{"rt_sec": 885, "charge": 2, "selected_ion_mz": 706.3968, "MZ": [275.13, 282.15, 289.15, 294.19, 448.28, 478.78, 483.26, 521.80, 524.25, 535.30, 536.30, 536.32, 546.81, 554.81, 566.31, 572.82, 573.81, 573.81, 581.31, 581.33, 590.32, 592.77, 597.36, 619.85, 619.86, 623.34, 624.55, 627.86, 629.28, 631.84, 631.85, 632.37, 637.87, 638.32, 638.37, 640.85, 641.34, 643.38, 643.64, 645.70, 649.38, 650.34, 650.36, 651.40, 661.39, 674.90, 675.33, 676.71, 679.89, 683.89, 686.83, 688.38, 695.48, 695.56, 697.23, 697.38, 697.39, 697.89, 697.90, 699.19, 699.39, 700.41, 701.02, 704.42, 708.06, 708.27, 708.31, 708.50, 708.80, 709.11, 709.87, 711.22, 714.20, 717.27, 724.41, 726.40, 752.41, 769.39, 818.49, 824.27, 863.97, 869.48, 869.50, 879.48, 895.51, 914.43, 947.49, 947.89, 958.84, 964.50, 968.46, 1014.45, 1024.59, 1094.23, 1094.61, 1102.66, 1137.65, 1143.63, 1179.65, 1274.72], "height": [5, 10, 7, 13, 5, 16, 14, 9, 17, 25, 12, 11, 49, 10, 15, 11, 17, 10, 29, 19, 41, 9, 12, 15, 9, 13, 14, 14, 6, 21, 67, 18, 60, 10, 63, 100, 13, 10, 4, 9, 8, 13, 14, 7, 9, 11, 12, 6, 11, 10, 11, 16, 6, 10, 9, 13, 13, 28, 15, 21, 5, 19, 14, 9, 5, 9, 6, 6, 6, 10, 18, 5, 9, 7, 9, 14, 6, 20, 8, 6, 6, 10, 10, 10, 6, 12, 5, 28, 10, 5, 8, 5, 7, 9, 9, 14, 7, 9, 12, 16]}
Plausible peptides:
#1 HHLRVSFSKSTI 99%
Formula: C63H102N20O17 | Monoisotopic mass: 1410.7732 Da | Mass error: +4.2 ppm | Share of listed intensity explained: 35% | Bond coverage: 9 of 11 | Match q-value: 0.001
Assigned peaks:
| m/z | ion |
|---|---|
| 448.28 | y(4) |
| 535.30 | y(5) |
| 1024.59 | y(9) |
| 1137.65 | y(10) |
| 1274.72 | y(11) |
| 637.87 | y(11)(2+) |
| 643.38 | b(5) |
| 964.50 | b(8) |
| 546.81 | b(9)(2+) |
| 1179.65 | b(10) |
| 590.32 | b(10)(2+) |
| 640.85 | b(11)(2+) |
| 947.49 | b(8)-NH3 |
| 581.31 | b(10)-H2O(2+) |
| 631.84 | b(11)-H2O(2+) |
| 697.39 | precursor-H2O(2+) |
| 697.89 | precursor-NH3(2+) |
| 638.37 | y(11)(2+) M+1 |
| 697.90 | precursor-H2O(2+) M+1 |

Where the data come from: The sample material stems from Mus musculus. Experimental condition: material: liver; extract: endogenous peptide extract. Enzyme: none (no digestion step). MS instrument: timsTOF HT.